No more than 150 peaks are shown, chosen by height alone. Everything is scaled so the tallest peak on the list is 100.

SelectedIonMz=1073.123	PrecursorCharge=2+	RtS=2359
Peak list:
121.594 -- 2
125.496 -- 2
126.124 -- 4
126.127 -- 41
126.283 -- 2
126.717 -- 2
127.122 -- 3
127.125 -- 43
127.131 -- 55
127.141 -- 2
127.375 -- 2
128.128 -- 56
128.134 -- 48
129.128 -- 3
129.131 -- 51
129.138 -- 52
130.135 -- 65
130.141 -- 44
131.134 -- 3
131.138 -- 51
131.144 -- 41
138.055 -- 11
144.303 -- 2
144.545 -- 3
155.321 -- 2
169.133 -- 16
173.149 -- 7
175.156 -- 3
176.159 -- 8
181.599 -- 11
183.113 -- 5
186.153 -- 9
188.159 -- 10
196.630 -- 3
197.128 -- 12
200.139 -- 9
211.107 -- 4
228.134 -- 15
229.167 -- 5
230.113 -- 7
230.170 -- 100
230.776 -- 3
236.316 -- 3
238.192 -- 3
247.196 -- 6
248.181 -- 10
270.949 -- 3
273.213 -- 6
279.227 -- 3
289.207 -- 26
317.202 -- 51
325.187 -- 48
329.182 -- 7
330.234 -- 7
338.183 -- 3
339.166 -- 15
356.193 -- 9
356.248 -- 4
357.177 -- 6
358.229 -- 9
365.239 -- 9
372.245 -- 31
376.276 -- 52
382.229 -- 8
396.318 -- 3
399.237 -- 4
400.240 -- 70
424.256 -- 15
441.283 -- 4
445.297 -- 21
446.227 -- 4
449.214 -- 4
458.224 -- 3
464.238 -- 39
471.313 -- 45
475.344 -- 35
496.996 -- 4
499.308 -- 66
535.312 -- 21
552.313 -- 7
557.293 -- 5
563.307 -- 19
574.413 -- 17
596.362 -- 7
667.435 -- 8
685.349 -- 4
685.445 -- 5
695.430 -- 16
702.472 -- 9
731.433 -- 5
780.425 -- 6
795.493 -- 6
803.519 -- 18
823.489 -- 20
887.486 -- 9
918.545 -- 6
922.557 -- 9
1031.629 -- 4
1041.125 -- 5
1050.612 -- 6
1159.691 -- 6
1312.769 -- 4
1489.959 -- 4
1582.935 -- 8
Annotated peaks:
tag reporter	126.124
tag reporter	126.127
tag reporter	127.122
tag reporter	127.125
tag reporter	127.131
tag reporter	128.128
tag reporter	128.134
tag reporter	129.128
tag reporter	129.131
tag reporter	129.138
tag reporter	130.135
tag reporter	130.141
tag reporter	131.134
tag reporter	131.138
tag reporter	131.144
whole tag	230.170
a1	289.207
b1	317.202
internal PVQ	325.187
internal TQV	329.182
internal QVQ	356.193
internal QLD	357.177
y1	376.276
b2-CH4SO	400.240
internal VPVQ	424.256
b2-H2O	446.227
internal QLDT	458.224
b2	464.238
y2	475.344
b3-CH4SO	499.308
a3	535.312
internal PVQVQ	552.313
b3	563.307
y3	574.413
b4-CH4SO	596.362
y4-NH3	685.445
b5-CH4SO	695.430
y4	702.472
y5	803.519
b6-CH4SO	823.489
b6	887.486
y6	918.545
b7-CH4SO	922.557
y7	1031.629
prec-CH4SO++	1041.125
b8-CH4SO	1050.612
y8	1159.691
y12	1582.935
Call: [TMT6plex]-SM[Oxidation]VPVQVQLDTQVVK[TMT6plex]
Estimated probability: 0.99
Monoisotopic mass: 2144.2281 Da | Explained intensity: 76% | Residues whose order the peaks leave open: P4-Q6

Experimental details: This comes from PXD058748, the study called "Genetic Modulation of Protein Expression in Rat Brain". Material from Rattus norvegicus was analysed. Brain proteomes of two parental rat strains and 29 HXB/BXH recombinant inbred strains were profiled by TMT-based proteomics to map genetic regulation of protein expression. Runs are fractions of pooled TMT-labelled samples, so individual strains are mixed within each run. Sample details: material: whole brain. The digesting enzyme was trypsin. For these measurements the instrument was Orbitrap Fusion and fragmentation was done by HCD.